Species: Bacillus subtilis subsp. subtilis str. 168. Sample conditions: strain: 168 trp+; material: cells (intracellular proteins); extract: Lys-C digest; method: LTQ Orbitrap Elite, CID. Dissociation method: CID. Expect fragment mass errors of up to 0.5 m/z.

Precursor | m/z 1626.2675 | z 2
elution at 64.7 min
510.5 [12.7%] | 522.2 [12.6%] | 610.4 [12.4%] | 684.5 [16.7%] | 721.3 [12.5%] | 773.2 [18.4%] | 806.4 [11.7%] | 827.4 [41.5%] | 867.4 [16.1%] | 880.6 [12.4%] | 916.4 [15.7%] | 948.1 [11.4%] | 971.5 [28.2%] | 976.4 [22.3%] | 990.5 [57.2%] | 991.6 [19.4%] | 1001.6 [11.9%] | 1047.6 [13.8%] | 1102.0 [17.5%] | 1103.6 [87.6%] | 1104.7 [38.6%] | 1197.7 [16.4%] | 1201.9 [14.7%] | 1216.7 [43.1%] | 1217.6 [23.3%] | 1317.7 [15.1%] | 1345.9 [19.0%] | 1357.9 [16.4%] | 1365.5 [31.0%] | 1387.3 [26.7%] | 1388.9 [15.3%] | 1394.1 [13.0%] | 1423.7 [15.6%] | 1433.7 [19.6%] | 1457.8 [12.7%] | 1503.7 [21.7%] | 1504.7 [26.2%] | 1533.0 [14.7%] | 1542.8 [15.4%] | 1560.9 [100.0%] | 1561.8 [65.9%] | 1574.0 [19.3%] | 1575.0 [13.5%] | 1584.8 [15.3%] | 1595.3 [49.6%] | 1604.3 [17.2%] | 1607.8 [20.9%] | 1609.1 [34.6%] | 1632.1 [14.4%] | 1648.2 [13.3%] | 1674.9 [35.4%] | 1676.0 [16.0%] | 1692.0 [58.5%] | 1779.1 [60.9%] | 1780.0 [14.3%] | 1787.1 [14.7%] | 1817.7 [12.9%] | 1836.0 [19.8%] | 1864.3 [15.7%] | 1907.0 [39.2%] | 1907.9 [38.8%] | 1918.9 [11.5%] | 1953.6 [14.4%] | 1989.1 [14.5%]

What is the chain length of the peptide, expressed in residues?
Number of residues: 31.

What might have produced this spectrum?
AAFNADTDGLAGIQQFAGDATLLYYTTDEAK (0.99)

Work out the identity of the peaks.
y7 at 827.4 | y8 at 990.5 | y9 at 1103.6 | y10 at 1216.7 | y11 at 1317.7 | y12 at 1388.9 | y13 at 1503.7 | y14 at 1560.9 | y16 at 1779.1 | y17 at 1907.0 | b8 at 806.4 | b11 at 1047.6 | b13 at 1217.6 | b17 at 1692.0 | y14-H2O at 1542.8 | a19 at 1836.0 | y8 isotope at 991.6 | y9 isotope at 1104.7 | y14 isotope at 1561.8 | y16 isotope at 1780.0 | y17 isotope at 1907.9

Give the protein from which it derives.
1,4-dihydroxy-2-naphthoyl-CoA synthase (menB, P23966), residues 220 to 250.

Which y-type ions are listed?
y7, y8, y9, y10, y11, y12, y13, y14, y16 and y17.

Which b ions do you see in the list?
b8, b11, b13 and b17.

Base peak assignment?
The ion y14 accounts for m/z 1560.9: the last 14 residues (GDATLLYYTTDEAK), charge 1+.